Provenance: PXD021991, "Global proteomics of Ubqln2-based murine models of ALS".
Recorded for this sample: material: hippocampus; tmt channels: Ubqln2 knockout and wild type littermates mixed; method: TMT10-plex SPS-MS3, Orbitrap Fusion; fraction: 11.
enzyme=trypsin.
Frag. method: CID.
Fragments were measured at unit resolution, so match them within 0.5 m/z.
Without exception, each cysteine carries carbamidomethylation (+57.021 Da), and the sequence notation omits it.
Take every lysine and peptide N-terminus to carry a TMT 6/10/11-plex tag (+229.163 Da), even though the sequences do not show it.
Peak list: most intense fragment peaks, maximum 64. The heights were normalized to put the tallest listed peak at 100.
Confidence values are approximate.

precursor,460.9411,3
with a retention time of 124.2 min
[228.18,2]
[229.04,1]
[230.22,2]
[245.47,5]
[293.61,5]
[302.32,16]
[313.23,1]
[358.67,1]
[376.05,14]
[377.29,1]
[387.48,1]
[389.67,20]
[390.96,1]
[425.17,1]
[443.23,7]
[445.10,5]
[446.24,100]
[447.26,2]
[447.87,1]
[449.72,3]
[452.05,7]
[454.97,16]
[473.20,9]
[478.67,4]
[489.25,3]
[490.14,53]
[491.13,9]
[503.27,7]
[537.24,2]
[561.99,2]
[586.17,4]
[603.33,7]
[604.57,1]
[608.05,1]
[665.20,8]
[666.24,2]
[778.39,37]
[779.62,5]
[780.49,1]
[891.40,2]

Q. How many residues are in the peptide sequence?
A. It contains 8 residues.

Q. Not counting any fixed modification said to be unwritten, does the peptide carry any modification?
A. No, nothing to report.

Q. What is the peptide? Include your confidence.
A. CFAGLLNK [99%]

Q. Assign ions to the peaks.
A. [(245.47, "y2²⁺"), (302.32, "y3²⁺"), (376.05, "y1"), (389.67, "b5²⁺"), (446.24, "b6²⁺"), (454.97, "p-H2O³⁺"), (473.20, "y2-NH3"), (490.14, "y2"), (491.13, "y2 13C"), (503.27, "b7²⁺"), (603.33, "y3"), (665.20, "b4"), (666.24, "b4 13C"), (778.39, "b5"), (891.40, "b6")]